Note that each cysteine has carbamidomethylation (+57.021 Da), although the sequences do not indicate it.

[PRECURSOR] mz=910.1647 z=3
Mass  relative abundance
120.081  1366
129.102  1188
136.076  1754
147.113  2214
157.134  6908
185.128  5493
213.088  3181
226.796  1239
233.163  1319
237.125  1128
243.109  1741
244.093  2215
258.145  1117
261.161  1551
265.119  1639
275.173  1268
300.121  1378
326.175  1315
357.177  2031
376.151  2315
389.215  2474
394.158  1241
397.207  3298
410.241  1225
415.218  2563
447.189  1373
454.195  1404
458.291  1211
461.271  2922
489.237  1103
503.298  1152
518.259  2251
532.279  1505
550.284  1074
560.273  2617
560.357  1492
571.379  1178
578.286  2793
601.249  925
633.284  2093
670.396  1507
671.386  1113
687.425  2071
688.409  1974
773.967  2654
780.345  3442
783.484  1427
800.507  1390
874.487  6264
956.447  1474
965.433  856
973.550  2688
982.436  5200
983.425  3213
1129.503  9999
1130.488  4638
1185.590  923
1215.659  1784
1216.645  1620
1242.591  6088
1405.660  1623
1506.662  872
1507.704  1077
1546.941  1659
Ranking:
  IFAK[Carbamyl]LALPSDATELNQVWQVGSAVK (40%)
Measured neutral mass: 2727.472 Da
What each peak is: immonium F 120.081; y1-18 129.102; y1 147.113; a2 233.163; internal SAV 258.145; b2 261.161; internal PSD 300.121; internal ELN 357.177; internal ATEL 415.218; y5 461.271; b4 503.298; internal PSDATE 601.249; b6-17 670.396; y7-17 671.386; b6 687.425; y7 688.409; b7-17 783.484; b7 800.507; y8 874.487; y9 973.550; y11 1215.659

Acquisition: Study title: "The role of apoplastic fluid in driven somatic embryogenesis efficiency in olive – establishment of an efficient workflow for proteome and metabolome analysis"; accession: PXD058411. Source organism: Olea europaea subsp. europaea. Sample conditions: strain: cultivar Galega vulgar, embryogenic line; material: conditioned culture medium (secretome). The digest was prepared with trypsin. MS/MS acquired on Orbitrap Exploris 240.